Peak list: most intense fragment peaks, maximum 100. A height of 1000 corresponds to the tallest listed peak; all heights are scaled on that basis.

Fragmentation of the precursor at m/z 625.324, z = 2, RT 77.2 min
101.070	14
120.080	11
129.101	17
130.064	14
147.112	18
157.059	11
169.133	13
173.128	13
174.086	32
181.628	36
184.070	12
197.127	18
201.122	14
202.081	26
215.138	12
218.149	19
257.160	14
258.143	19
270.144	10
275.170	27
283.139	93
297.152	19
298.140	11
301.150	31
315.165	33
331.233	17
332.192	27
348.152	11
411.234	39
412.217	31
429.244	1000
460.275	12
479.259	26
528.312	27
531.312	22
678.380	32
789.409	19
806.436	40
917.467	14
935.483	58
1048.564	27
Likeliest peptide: NSLEQFAEIAK
Match probability: 0.99
Molecular formula: C55H88N14O19 | Matched intensity: 25% | Backbone bonds with an ion: 9 of 10 | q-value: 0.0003 | Order not fixed by the main ion series: N1-S2
Peak annotations: [(935.48, "y8+"), (806.44, "y7+"), (315.17, "b3+"), (174.09, "a2+"), (678.38, "y6+"), (1048.56, "y9+"), (202.08, "b2+"), (531.31, "y5+"), (297.15, "b3-H2O+"), (218.15, "y2+"), (789.41, "y7-NH3+"), (147.11, "y1+"), (129.10, "y1-H2O+"), (331.23, "y3+"), (101.07, "immonium Q"), (201.12, "y2-NH3+"), (917.47, "y8-H2O+"), (460.28, "y4+"), (184.07, "b2-H2O+"), (120.08, "immonium F"), (298.14, "b3-NH3+"), (348.15, "int FAE")]

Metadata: Species of origin: Arabidopsis thaliana. Conditions of this sample: genotype: DCS2 overexpression (YFP tag); treatment: immunoprecipitation bait DCS2 (YFP tag). enzyme=trypsin. Run on Orbitrap Fusion, fragmented with HCD.